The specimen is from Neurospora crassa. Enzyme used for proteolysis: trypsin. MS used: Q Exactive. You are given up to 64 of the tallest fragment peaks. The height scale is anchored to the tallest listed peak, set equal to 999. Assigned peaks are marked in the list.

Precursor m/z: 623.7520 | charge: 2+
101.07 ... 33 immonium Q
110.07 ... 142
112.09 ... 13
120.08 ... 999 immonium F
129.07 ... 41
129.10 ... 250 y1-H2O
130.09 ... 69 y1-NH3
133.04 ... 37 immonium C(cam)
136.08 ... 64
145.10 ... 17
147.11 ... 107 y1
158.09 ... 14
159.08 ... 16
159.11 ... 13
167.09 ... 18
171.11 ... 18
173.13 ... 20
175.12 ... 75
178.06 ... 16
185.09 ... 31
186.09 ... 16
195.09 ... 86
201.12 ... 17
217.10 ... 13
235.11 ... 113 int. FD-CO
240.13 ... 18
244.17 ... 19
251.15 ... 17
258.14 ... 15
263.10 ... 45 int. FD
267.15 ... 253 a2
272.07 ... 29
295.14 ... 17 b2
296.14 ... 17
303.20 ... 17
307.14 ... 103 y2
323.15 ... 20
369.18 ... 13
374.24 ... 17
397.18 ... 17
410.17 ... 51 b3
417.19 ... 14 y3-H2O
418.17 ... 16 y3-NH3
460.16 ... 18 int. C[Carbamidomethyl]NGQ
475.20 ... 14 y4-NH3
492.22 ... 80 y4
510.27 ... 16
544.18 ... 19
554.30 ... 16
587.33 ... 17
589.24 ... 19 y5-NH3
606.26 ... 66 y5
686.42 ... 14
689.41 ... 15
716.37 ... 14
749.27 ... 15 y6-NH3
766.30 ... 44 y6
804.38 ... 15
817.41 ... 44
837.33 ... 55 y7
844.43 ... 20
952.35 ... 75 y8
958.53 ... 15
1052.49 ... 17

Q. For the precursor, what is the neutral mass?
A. Neutral mass: 1245.489 Da; formula: (m/z − 1.00728) × 2.

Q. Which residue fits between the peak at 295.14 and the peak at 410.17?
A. Taking the difference yields 115.03, in agreement with aspartate (D), residue mass 115.03.

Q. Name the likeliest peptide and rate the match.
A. FFDAC[Carbamidomethyl]NGQC[Carbamidomethyl]K
Conf.: 99%

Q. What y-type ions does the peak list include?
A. y1, y2, y4, y5, y6, y7 and y8.

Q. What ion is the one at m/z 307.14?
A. The ion at m/z 307.14 is y2, corresponding to the last 2 residues (CK), charge 1+.

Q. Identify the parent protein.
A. Asl1-like glycosyl hydrolase catalytic domain-containing protein (NCU01720, Q1K4T9), residues 269 to 278.